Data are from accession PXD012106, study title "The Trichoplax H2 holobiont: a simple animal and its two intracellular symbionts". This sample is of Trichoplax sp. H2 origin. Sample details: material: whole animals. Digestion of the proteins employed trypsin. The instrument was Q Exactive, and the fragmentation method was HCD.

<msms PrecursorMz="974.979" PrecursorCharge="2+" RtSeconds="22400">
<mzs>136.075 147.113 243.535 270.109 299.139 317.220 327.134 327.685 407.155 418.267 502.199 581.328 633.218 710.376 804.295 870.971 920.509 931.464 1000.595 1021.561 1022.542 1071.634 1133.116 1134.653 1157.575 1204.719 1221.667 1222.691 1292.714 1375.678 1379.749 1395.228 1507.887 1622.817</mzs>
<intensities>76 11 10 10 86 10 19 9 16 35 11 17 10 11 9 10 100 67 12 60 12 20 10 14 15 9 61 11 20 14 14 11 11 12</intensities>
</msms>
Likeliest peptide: YYGGESASLTPLESLFSK (prob. 99%)
Elemental formula: C89H133N19O30 | Calculated monoisotopic mass: 1947.9466 Da | From protein: Rab GDP dissociation inhibitor (TRIADDRAFT_35792, B3RUT3) | Measured neutral mass: 1947.943 Da
Peak assignments: 136.08 = Imm-Y; 147.11 = y1+; 299.14 = a2+; 327.13 = b2+; 407.16 = int(YGGE); 581.33 = y5+; 710.38 = y6+; 920.51 = y8+; 1021.56 = y9+; 1134.65 = y10+; 1221.67 = y11+; 1292.71 = y12+; 1379.75 = y13+; 1622.82 = y16+